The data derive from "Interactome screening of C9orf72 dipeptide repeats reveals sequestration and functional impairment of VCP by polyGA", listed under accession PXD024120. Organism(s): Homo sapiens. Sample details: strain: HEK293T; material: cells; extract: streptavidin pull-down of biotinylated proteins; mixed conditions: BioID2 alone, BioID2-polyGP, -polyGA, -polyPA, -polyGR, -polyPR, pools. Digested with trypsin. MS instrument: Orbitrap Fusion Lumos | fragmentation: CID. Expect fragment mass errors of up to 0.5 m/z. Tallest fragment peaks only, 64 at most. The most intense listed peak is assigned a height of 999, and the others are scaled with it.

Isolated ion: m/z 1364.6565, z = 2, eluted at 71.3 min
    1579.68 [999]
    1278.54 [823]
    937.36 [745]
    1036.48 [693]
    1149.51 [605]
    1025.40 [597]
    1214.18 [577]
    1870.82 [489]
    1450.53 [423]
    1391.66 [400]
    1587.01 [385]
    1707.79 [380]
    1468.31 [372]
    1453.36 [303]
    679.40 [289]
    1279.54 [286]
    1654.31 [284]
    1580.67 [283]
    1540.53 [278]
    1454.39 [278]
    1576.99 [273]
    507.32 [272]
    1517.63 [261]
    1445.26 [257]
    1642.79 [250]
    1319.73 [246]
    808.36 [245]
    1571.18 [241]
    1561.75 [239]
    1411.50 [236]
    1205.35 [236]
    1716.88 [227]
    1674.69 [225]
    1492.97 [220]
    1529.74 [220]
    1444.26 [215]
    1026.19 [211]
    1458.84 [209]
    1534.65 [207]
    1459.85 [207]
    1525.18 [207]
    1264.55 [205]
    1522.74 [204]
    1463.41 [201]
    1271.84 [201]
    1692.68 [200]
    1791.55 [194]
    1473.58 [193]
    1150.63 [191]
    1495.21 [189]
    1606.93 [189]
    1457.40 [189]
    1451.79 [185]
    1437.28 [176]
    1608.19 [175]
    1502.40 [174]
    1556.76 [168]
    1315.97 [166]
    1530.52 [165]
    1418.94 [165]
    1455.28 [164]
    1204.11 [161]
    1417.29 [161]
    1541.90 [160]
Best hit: SVDPTQTEYQGMIEIVEEGDMK(+229.16)
Estimated confidence: 90%
Lower-ranked matches: n/a
PTMs: a TMT 6/10/11-plex tag on K22
Molecular formula: C113[13C]4H187N26[15N]O43S2
Theoretical neutral mass: 2727.2822 Da
Error: +6.0 ppm
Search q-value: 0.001
Protein: Cold shock domain-containing protein E1 (CSDE1, O75534)
Residues: 607-628
Organism: Homo sapiens
Neutral mass: 2727.298 Da
Annotation: 1579.68 = y12; 1278.54 = y9; 937.36 = y6; 1036.48 = y7; 1149.51 = y8; 1214.18 = y19(2+); 1870.82 = y14; 1450.53 = b13; 1391.66 = y10; 1707.79 = y13; 679.40 = y4; 1279.54 = y9 13C; 1580.67 = y12 13C; 507.32 = y2; 808.36 = y5; 1674.69 = b15-18; 1522.74 = y11; 1692.68 = b15; 1150.63 = y8 13C